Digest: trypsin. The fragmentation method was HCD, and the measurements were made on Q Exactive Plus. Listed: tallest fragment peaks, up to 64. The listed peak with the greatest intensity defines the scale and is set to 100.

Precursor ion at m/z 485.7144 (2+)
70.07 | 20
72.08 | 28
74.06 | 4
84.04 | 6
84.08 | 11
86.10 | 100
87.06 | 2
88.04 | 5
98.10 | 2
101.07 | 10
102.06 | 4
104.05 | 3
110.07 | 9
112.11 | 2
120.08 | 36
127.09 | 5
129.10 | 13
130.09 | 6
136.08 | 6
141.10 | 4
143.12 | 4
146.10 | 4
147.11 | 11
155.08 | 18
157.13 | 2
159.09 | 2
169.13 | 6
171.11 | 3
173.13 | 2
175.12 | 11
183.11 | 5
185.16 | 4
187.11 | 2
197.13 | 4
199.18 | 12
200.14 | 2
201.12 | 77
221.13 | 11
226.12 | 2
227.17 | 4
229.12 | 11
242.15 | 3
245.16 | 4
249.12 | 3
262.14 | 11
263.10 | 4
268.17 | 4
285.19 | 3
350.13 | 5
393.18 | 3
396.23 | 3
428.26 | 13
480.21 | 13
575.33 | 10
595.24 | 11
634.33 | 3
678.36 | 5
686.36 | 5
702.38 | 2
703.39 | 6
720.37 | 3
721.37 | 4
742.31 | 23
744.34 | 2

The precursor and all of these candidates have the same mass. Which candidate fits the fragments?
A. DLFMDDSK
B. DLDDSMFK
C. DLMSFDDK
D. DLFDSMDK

Answer: D

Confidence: 0.99
Peak assignments: 84.08 imm K-17, 86.10 imm L/I, 88.04 a1, 104.05 imm M, 120.08 imm F, 129.10 y1-18, 130.09 y1-17, 147.11 y1, 201.12 a2, 229.12 b2, 262.14 y2, 263.10 internal-FD, 350.13 internal-FDS, 393.18 y3, 480.21 y4, 595.24 y5, 742.31 y6